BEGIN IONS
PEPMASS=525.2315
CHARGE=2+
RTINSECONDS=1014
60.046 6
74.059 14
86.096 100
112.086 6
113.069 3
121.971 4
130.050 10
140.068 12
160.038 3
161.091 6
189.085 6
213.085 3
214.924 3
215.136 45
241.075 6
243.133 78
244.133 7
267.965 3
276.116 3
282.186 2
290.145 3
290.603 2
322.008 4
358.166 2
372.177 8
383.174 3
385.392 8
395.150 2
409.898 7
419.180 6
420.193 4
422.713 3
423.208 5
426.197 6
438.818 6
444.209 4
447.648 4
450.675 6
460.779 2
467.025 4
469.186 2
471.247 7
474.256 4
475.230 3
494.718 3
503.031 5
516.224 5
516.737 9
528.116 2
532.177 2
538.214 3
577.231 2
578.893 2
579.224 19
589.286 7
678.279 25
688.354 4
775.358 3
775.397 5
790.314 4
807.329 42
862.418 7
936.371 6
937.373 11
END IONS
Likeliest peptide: IEEVC[+57.0215]EDR
Assignment confidence: 99%
Modifications: carbamidomethylation on C5
Calculated monoisotopic mass: 1048.4495 Da
Share of listed intensity explained: 60%
Species: Haloferax mediterranei
Order taken from the database: D7-R8
Matched peaks:
290.145,y2
419.180,y3
579.224,y4
678.279,y5
807.329,y6
936.371,y7
243.133,b2
372.177,b3
471.247,b4
790.314,y6-NH3
215.136,a2
516.224,precursor-H2O 2+
86.096,immonium L/I
112.086,immonium R-NH3

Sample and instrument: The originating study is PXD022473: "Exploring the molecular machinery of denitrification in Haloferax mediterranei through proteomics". The sample was prepared from Haloferax mediterranei ATCC 33500. The sample: strain: R-4 (ATCC 33500); material: membrane fraction (detergent micelles); genotype: wild type; treatment: anaerobic with 50 mM nitrate (denitrifying); time: 6 days anaerobic incubation; medium: 20% salt water with 0.5% yeast extract; extract: Triton X-100 solubilised membrane proteins; method: reversed-phase peptide LC, positive ESI QTOF, Auto MS/MS. The digestion used trypsin. Method used for fragmentation: CID.